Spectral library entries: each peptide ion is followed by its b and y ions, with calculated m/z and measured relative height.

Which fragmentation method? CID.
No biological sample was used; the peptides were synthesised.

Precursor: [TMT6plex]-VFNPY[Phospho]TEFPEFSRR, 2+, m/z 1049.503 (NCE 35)
329.239 5 b1
331.220 3 y2
418.252 2 y3
476.307 12 b2
565.320 4 y4
590.350 31 b3
687.403 2 b4
694.363 2 y5
706.306 2 y10^2
754.832 3 y11^2
791.416 19 y6
885.388 9 y13^2
930.432 3 b5
938.484 17 y7
962.448 21 b13^2
1031.480 100 b6
1067.527 6 y8
1160.523 12 b7
1168.575 4 y9
1307.591 17 b8
1411.604 8 y10
1508.657 28 y11
1533.686 6 b10
1622.700 8 y12
1767.787 3 b12
1769.768 7 y13
1923.888 5 b13

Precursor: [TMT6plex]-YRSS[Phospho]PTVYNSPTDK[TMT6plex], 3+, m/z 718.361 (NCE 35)
275.171 3 b2^2
318.687 3 b3^2
345.205 18 y4^2
376.276 35 y1
388.721 6 y5^2
393.234 4 b1
402.186 12 b4^2
445.743 3 y6^2
491.303 8 y2
549.335 3 b2
550.771 9 b7^2
576.809 4 y8^2
592.350 16 y3
627.332 6 y9^2
632.302 22 b8^2
636.367 17 b3
675.859 82 y10^2
689.403 100 y4
732.840 10 b10^2
759.358 4 y11^2
776.435 25 y5
803.365 7 b4
831.890 11 b12^2
880.924 12 y13^2
889.403 21 b13^2
890.478 25 y6
900.418 3 b5
1001.465 2 b6
1053.541 42 y7
1100.534 2 b7
1152.610 7 y8
1263.597 2 b8
1350.710 8 y10
1377.640 2 b9

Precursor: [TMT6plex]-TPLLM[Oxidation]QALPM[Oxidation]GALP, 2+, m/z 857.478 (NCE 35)
331.218 2 b1
504.249 1 y5
541.355 1 b3
601.301 19 y6
654.439 2 b4
714.385 3 y7
785.423 1 y8
801.474 45 b5
929.533 2 b6
1000.570 6 b7
1113.654 100 b8
1210.707 2 b9
1485.801 3 b12

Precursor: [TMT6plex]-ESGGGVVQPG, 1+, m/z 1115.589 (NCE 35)
359.213 1 b1
446.245 2 b2
503.266 1 b3
560.288 2 b4
617.309 10 b5
716.378 26 b6
815.446 36 b7
943.505 100 b8
1040.557 1 b9